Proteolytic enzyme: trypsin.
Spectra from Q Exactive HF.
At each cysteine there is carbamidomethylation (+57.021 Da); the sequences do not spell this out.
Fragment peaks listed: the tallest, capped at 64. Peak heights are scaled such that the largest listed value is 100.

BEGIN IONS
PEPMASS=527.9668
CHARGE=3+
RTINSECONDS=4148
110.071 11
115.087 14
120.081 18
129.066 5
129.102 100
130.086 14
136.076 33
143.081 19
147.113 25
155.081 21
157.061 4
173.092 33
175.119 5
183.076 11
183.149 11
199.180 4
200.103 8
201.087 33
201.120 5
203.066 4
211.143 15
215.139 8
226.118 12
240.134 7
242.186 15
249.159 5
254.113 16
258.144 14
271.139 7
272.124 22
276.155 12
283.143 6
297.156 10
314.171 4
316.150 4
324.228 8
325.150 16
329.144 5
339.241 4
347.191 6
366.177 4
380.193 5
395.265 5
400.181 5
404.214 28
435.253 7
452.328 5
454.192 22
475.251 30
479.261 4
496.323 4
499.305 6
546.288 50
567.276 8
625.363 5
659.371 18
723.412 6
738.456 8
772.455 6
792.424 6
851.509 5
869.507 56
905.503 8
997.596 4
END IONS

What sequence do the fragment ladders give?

The precursor sits at m/z 527.9668 with charge 3+, so the neutral mass is 1580.879 Da.

y ions: C-terminus first, starting mass water plus a proton (19.018):
y1 147.113: +128.095 = K
y2 276.155: +129.042 = E
y3 347.191: +71.036 = A
y4 404.214: +57.023 = G
y5 475.251: +71.037 = A
y6 546.288: +71.037 = A
y7 659.371: +113.083 = L/I
y8 772.455: +113.084 = L/I
y9 869.507: +97.052 = P
y10 997.596: +128.089 = K
Going from the last y ion to the whole peptide (MH+): 584.29 = an open gap

Reading from the N-terminal end, the b series starts at a proton (1.007):
b2 201.087: +200.080 = a gap (could be A + E, in either order)
b3 272.124: +71.037 = A

Given the precursor mass, the b ion at 272.124 and the y ion at 997.596 break bonds that are 313.17 apart: an open gap

So far the sequence reads <gap 200.080>A<gap 313.17>KPLLAAGAEK, with masses in place of the unread parts. I and L are not distinguished.

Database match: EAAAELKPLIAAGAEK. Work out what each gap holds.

EA accounts for the 200.080 gap (calc. 200.080).
AEL accounts for the 313.17 gap (calc. 313.164).
Calculated mass 1580.877 Da; observed 1580.879 Da.

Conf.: 99%
Assignments: 115.087 is int AA-CO, 129.066 is int AG, 129.102 is y1-H2O, 130.086 is y1-NH3, 143.081 is int AA, 147.113 is y1, 173.092 is a2, 183.076 is b2-H2O, 183.149 is int PL-CO, 200.103 is int AAG, 201.087 is b2, 211.143 is int PL, 242.186 is int LK, 254.113 is b3-H2O, 258.144 is y2-H2O, 271.139 is int AAGA, 272.124 is b3, 276.155 is y2, 314.171 is int AEL, 324.228 is int PLI, 325.150 is b4-H2O, 329.144 is int AGAE, 339.241 is int LKP, 347.191 is y3, 395.265 is int PLIA, 404.214 is y4, 435.253 is y9++, 454.192 is b5-H2O, 475.251 is y5, 499.305 is y10++, 546.288 is y6, 567.276 is b6-H2O, 659.371 is y7, 772.455 is y8, 792.424 is b8-H2O, 869.507 is y9, 905.503 is b9-H2O, 997.596 is y10